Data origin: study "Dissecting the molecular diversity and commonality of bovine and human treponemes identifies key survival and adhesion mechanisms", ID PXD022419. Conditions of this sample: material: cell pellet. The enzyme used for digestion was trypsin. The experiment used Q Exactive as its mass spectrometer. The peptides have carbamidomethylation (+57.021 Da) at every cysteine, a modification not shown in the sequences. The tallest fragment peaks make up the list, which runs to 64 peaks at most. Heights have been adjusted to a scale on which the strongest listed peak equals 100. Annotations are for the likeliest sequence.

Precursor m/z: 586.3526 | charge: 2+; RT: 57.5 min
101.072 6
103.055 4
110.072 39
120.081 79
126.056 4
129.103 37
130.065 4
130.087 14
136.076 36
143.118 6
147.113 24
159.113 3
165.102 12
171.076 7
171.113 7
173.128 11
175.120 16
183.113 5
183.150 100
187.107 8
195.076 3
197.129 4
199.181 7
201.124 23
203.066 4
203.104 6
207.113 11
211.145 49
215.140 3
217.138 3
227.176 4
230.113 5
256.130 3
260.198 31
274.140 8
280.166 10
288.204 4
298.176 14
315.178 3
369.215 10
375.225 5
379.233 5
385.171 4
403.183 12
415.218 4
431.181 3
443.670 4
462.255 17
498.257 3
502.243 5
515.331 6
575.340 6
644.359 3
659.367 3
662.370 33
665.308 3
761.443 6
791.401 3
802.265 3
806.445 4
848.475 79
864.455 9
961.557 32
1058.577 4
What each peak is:
183.150 → a2
848.475 → y8
211.145 → b2
129.103 → y1-H2O
662.370 → y6
961.557 → y9
260.198 → y2
147.113 → y1
201.124 → int. IS
462.255 → y4
298.176 → int. PIS
130.087 → y1-NH3
403.183 → int. SLSD
173.128 → int. IS-CO
280.166 → int. PIS-H2O
274.140 → int. SVS
187.107 → int. SV
575.340 → y5
761.443 → y7
183.113 → int. IS-H2O
375.225 → y3
203.066 → int. SD
256.130 → int. SVS-H2O
644.359 → y6-H2O
159.113 → int. SV-CO
Peptide: LPISVSLSDLK [0.99]
Formula: C53H94N12O17
Matched intensity: 61%
Backbone bonds with an ion: 9 of 10
Residues whose order the peaks leave open: L1-P2